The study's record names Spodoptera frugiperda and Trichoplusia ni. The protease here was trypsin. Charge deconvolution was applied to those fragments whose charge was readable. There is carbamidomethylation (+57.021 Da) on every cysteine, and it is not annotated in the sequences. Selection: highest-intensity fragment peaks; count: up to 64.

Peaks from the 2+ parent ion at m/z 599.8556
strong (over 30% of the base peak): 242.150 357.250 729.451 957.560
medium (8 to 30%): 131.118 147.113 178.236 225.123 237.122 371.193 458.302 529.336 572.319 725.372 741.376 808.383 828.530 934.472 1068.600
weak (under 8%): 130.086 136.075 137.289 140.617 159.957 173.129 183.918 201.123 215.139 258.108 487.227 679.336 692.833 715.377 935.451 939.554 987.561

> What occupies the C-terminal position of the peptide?
K = lysine.

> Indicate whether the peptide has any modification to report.
No modifications to list.

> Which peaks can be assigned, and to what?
{"y1": 147.11, "y3": 357.25, "y4": 458.30, "y5": 529.34, "y7": 729.45, "y8": 828.53, "y9": 957.56, "b2": 242.15, "b3": 371.19, "y1-NH3": 130.09, "y9-H2O": 939.55, "y10-NH3": 1068.60, "b2-NH3": 225.12, "int VT-CO": 173.13, "int VT": 201.12, "int QE": 258.11}

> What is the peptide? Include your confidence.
{"LQEVTVATPLK": 0.99}